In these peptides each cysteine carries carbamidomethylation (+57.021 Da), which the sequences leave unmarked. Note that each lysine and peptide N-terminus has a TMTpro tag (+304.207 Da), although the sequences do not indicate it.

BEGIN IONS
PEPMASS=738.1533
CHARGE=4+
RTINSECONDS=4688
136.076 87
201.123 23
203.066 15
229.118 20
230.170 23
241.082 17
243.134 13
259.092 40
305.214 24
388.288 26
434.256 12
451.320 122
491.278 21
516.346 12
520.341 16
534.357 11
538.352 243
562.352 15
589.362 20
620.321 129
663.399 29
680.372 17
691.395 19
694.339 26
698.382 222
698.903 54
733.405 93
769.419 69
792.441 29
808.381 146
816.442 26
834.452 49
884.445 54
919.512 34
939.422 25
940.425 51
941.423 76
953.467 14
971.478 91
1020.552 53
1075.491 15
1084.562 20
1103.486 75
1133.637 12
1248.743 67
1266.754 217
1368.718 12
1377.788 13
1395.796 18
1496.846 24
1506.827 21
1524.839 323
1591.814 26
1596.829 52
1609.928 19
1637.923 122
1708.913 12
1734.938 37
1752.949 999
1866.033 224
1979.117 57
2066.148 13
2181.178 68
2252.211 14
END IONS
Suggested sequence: GEEITKEEIDILSDACSK (99%)
Precursor mass error: +0.2 ppm; Explained intensity: 82%; Bond coverage: 16 of 17; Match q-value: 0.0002; Observed mass: 2948.584 Da
Ions assigned: 451.320 (y(1)), 538.352 (y(2)), 698.382 (y(3)), 769.419 (y(4)), 884.445 (y(5)), 971.478 (y(6)), 1084.562 (y(7)), 491.278 (b(2)), 620.321 (b(3)), 733.405 (b(4)), 834.452 (b(5)), 1266.754 (b(6)), 1395.796 (b(7)), 1524.839 (b(8)), 1637.923 (b(9)), 1752.949 (b(10)), 1866.033 (b(11)), 1979.117 (b(12)), 2066.148 (b(13)), 2181.178 (b(14)), 2252.211 (b(15)), 520.341 (y(2)-H2O), 680.372 (y(3)-H2O), 953.467 (y(6)-H2O), 816.442 (b(5)-H2O), 1248.743 (b(6)-H2O), 1377.788 (b(7)-H2O), 1506.827 (b(8)-H2O), 1734.938 (b(10)-H2O), 1496.846 (a(8)), 1609.928 (a(9)), 201.123 (internal LS), 203.066 (internal SD), 229.118 (internal ID), 241.082 (internal EE-H2O), 243.134 (internal EI), 259.092 (internal EE), 516.346 (internal TK-H2O), 534.357 (internal TK), 562.352 (internal KE), 663.399 (internal TKE), 691.395 (internal KEE), 792.441 (internal TKEE), 305.214 (cleaved tag)

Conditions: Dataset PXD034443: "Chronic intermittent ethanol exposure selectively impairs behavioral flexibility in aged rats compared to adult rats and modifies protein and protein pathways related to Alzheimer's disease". Organism: Rattus norvegicus. Conditions of this sample: material: hippocampus; time: young adult (8 weeks old at start); tmt mix: ethanol gavage and water gavage rats; fraction: 17. Proteins were proteolysed with trypsin. The instrument in this experiment was Q Exactive HF.